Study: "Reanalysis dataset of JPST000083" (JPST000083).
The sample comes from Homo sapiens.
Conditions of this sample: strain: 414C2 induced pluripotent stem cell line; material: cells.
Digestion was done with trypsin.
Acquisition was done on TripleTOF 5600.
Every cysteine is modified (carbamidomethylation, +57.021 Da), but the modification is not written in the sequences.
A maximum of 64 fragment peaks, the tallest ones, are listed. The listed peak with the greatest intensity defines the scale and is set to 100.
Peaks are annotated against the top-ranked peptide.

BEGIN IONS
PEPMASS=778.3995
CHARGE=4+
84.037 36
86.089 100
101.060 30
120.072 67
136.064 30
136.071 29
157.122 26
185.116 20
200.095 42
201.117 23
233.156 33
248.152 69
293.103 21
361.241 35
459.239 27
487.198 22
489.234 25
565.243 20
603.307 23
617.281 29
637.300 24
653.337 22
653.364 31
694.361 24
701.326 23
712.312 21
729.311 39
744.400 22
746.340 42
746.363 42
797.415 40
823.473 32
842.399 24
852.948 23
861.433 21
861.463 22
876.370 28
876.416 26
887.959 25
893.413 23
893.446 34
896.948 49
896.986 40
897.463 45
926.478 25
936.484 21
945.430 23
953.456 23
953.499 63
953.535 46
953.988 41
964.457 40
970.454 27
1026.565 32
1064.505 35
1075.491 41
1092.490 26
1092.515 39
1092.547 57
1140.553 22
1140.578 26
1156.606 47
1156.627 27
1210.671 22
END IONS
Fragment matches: y3 at 361.24 | y10 at 1156.61 | y15++ at 861.43 | y16++ at 896.95 | y17++ at 953.50 | b6 at 746.34 | b7 at 893.41 | b8 at 964.46 | b9 at 1092.52 | y16-H2O++ at 887.96 | b6-NH3 at 729.31 | b9-NH3 at 1075.49
Top hit: IFNNQEFAQLLAQSVNHGFEAVYELTK
How sure: 0.90
Mods: none | Mass error: +5.8 ppm | Explained intensity: 22% | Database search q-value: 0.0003 | From protein: Mothers against decapentaplegic homolog 5 (SMAD5, Q99717) | Position in protein: 382-408 | Taxon: Homo sapiens | Observed mass: 3109.569 Da